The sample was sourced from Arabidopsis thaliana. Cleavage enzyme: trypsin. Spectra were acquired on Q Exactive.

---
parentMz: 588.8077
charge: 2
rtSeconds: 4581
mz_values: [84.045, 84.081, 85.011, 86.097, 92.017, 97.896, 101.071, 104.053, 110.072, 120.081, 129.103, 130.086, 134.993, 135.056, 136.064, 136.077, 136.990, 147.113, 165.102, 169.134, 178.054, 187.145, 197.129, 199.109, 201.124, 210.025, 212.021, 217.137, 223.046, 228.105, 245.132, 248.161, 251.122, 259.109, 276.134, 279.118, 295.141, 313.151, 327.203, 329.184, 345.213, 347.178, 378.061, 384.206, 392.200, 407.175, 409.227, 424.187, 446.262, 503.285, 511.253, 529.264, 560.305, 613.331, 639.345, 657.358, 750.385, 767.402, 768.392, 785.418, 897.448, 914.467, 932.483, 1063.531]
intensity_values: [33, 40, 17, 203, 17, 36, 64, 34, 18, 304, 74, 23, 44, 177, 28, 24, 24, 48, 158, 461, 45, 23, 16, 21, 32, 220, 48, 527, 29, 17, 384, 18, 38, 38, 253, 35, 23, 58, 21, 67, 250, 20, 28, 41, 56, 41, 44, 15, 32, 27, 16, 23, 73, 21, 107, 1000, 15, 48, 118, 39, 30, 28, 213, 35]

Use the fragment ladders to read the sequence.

Neutral precursor mass: 1175.601 Da, from m/z 588.8077 at charge 2+.

y ladder (C-terminus first), start = water + proton (19.018):
y1 147.113: +128.095 = K
y2 248.161: +101.048 = T
y3 345.213: +97.052 = P
y4 446.262: +101.049 = T
y5 503.285: +57.023 = G
y6 560.305: +57.020 = G
y7 657.358: +97.053 = P
y8 785.418: +128.060 = Q
y9 932.483: +147.065 = F
y10 1063.531: +131.048 = M
Last y ion to whole peptide (MH+): 113.08 = L/I

b series from the N-terminal end, starting value H+ (1.007):
b2 245.132: +244.125 = possibly F + P, or L/I + M (order not shown)
b3 392.200: +147.068 = F

The matching peptide is LMFQPGGTPTK; 1175.601 Da is its calculated mass. These steps cannot tell L from I.

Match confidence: 99%
Peak assignments:
mz,ion
657.36,y7
217.14,a2
245.13,b2
120.08,immonium F
276.13,int(FQ)
345.21,y3
932.48,y9
86.10,immonium L/I
768.39,y8-17
639.35,y7-18
129.10,y1-18
560.31,y6
329.18,y7^2
101.07,immonium Q
313.15,int(PGGT)
392.20,b3
147.11,y1
767.40,y8-18
407.18,int(MFQ)
384.21,y8-18^2
84.08,immonium K-17
785.42,y8
251.12,int(MF-28)
279.12,int(MF)
1063.53,y10
104.05,immonium M
84.05,immonium Q-17
446.26,y4
914.47,y9-18
503.29,y5
130.09,y1-17
199.11,int(TP)
327.20,y3-18
248.16,y2
511.25,int(PGGTPT)